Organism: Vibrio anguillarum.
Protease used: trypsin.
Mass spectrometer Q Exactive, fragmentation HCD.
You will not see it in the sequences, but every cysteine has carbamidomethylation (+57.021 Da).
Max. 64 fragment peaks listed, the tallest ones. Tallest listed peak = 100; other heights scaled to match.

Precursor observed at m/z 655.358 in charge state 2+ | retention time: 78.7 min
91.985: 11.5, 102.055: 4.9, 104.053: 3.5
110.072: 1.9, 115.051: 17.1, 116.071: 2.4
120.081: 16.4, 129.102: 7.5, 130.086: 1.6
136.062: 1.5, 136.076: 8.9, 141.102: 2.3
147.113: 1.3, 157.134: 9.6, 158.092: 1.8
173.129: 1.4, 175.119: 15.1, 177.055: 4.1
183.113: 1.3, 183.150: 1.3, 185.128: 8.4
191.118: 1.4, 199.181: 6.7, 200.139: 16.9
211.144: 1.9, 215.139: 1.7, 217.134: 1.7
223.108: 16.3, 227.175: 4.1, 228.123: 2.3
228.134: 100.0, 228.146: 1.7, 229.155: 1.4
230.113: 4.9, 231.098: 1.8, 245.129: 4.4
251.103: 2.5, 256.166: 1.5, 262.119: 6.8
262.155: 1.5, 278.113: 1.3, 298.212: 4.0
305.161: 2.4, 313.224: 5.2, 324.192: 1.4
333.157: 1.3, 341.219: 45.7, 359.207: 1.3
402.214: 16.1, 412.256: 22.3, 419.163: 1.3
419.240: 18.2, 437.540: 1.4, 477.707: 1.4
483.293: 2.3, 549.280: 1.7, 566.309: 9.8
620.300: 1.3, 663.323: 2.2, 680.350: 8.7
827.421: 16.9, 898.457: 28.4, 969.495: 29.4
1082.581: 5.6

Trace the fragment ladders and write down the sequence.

The precursor ion (m/z 655.358, charge 2+) has a neutral mass of 1308.701 Da.

Series: y; read from: C-terminus; start: water plus a proton (19.018):
y1 175.119: +156.101 = R
y3 419.240: +244.121 = perhaps F + P, or L/I + M (order unknown)
y4 566.309: +147.069 = F
y5 680.350: +114.041 = N
y6 827.421: +147.071 = F
y7 898.457: +71.036 = A
y8 969.495: +71.038 = A
y9 1082.581: +113.086 = L/I
MH+ minus the last y ion: 227.13 = perhaps A + R, or L/I + N, or Q + V (order unknown)

We read the b series from the N-terminus, starting from a proton (1.007):
b(n) 115.051: +114.044 = maybe N, or G + G
b(n) 228.134: +113.083 = L/I
b(n) 341.219: +113.085 = L/I
b(n) 412.256: +71.037 = A
b(n) 483.293: +71.037 = A

These steps get as far as <gap 114.044>LLAAFNF<gap 244.121>R, leaving the gaps open. Leu and Ile weigh the same, so both are written L.

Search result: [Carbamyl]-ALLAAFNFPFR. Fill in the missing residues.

The gap of 114.044 is [Carbamyl]-A, calculated 114.043.
The gap of 244.121 is PF, calculated 244.121.
Calculated mass 1308.698 Da; observed 1308.701 Da.

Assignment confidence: 90%
Labelled peaks: 175.119 is y1; 419.240 is y3; 566.309 is y4; 680.350 is y5; 827.421 is y6; 898.457 is y7; 969.495 is y8; 1082.581 is y9; 115.051 is b1; 228.134 is b2; 341.219 is b3; 412.256 is b4; 483.293 is b5; 158.092 is y1-NH3; 305.161 is y2-NH3; 402.214 is y3-NH3; 549.280 is y4-NH3; 663.323 is y5-NH3; 200.139 is a2; 313.224 is a3; 157.134 is internal-LA-CO; 185.128 is internal-LA; 199.181 is internal-LL-CO; 217.134 is internal-FP-CO; 227.175 is internal-LL; 245.129 is internal-FP; 256.166 is internal-LAA; 262.119 is internal-FN; 298.212 is internal-LLA; 333.157 is internal-AFN; 120.081 is imm(F)